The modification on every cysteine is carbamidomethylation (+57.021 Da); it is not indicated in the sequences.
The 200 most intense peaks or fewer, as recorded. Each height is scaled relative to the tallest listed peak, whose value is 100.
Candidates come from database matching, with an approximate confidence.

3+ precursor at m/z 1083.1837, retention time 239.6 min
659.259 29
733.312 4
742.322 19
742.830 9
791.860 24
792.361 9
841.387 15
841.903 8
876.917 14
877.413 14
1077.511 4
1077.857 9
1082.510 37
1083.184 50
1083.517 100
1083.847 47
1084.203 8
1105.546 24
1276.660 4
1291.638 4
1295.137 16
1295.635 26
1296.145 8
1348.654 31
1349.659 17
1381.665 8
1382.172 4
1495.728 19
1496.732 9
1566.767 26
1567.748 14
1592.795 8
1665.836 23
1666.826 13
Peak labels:
m/z 1105.546: y(10)
m/z 1291.638: y(11) +W
m/z 1348.654: y(12) +G
m/z 1495.728: y(13) +F
m/z 1566.767: y(14) +A
m/z 1665.836: y(15) +V
m/z 1295.137: y(23)^2
m/z 659.259: b(6)
m/z 742.322: b(13)^2
m/z 791.860: b(14)^2 +V
m/z 841.387: b(15)^2 +V
m/z 876.917: b(16)^2 +A
m/z 733.312: b(13)-H2O^2
m/z 1077.511: p-NH3^3
m/z 1083.184: p^3
m/z 742.830: b(13)^2 iso1
m/z 792.361: b(14)^2 iso1
m/z 877.413: b(16)^2 iso1
m/z 1083.517: p^3 iso1
m/z 1083.847: p^3 iso2
m/z 1295.635: y(23)^2 iso1
m/z 1296.145: y(23)^2 iso2
m/z 1349.659: y(12) iso1
m/z 1496.732: y(13) iso1
m/z 1666.826: y(15) iso1
Candidates:
- NDEKGDPFINESHVVAFGWGTAEQLVEMK [90%]
Modifications: none | Chemical formula: C144H215N37O47S | Matched intensity: 85% | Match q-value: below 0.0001 | From protein: Phosphoribosylaminoimidazole-succinocarboxamide synthase (purC, Q88NG9) | Location: 124-152 | Organism: Pseudomonas putida | Precursor neutral mass: 3246.529 Da | Stretches of unproven order: N1-D6, P7-H13, G20-K29

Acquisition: Sample origin: Pseudomonas putida KT2440. Peptides were generated by digestion with trypsin. MS/MS acquired on LTQ Orbitrap XL.